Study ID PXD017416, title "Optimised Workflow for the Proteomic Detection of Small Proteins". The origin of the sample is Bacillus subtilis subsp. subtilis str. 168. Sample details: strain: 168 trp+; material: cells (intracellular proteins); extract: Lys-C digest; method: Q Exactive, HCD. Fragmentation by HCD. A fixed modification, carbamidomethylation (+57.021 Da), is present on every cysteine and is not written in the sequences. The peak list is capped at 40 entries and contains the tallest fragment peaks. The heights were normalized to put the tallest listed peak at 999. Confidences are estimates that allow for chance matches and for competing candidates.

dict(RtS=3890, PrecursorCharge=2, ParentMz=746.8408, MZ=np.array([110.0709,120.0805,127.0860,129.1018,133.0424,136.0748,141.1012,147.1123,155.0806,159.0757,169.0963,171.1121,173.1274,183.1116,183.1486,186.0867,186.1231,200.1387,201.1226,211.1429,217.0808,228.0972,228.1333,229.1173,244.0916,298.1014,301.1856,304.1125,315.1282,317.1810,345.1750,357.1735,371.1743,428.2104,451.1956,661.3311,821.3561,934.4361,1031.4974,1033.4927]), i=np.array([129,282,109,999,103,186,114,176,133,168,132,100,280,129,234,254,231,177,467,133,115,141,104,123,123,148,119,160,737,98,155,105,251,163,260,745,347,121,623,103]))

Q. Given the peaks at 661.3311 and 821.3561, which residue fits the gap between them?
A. Taking the difference yields 160.0250, in agreement with cysteine (C) with carbamidomethylation, residue mass 160.0306.

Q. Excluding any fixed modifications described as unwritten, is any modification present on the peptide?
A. No, none.

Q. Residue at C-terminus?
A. Lysine (K)

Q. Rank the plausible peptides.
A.
- ASSDTPLCPLCGSK | 0.99

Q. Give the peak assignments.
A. 129.1018 [y1-H2O], 661.3311 [y6], 1031.4974 [y9], 821.3561 [y7], 451.1956 [y4], 371.1743 [int(PLC)], 147.1123 [y1], 159.0757 [b2], 304.1125 [int(SDT)], 228.0972 [b3-H2O], 934.4361 [y8], 133.0424 [C(cam) immonium]